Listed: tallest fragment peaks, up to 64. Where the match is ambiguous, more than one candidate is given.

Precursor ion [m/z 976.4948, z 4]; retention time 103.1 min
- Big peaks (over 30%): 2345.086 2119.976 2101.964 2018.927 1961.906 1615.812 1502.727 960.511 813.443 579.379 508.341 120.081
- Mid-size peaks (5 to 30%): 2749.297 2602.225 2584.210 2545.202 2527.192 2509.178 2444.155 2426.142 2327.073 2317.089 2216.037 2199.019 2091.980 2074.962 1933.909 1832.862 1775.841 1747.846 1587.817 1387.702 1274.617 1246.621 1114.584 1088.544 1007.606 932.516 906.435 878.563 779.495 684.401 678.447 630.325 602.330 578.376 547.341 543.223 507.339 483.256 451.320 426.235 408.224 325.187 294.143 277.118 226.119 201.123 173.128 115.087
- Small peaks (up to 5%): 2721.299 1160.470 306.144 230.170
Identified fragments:
451.320,y1
508.341,y2
579.379,y3
678.447,y4
779.495,y5
878.563,y6
1007.606,y7
547.341,b2
684.401,b3
813.443,b4
960.511,b5
1114.584,b7
1274.617,b8
1387.702,b9
1502.727,b10
1615.812,b11
1775.841,b12
1832.862,b13
1961.906,b14
2018.927,b15
2119.976,b16
2345.086,b18
2444.155,b19
2545.202,b20
2602.225,b21
2749.297,b22
2101.964,b16-H2O
2199.019,b17-H2O
2327.073,b18-H2O
2426.142,b19-H2O
2527.192,b20-H2O
2584.210,b21-H2O
932.516,a5
1246.621,a8
1587.817,a11
1747.846,a12
1933.909,a14
2091.980,a16
2317.089,a18
2721.299,a22
173.128,internal VT-CO
201.123,internal VT
226.119,internal PQ
277.118,internal EF
306.144,internal TGF
325.187,internal PQV
426.235,internal TPQV
483.256,internal PQVTG
543.223,internal EHEF
630.325,internal PQVTGF
120.081,Imm-F
Hits:
1. (+304.21)-LEHEFPGC(+57.02)LDIC(+57.02)GEGTPQVTGFFEVTVAGK(+304.21)	0.99
Theoretical neutral mass: 3901.9516 Da | Intensity explained: 93% | From protein: Selenoprotein W (Selenow, P63301) | Residues: 26-55

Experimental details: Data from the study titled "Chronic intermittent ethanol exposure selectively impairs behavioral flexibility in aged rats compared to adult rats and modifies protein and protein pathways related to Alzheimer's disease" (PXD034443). Biological source: Rattus norvegicus. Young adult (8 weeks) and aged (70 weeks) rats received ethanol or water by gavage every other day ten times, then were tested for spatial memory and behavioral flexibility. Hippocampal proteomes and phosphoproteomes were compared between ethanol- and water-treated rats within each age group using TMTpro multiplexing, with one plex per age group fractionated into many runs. Conditions of this sample: material: hippocampus; time: young adult (8 weeks old at start); tmt mix: ethanol gavage and water gavage rats; fraction: 1. Enzyme: trypsin. Acquired on Q Exactive HF.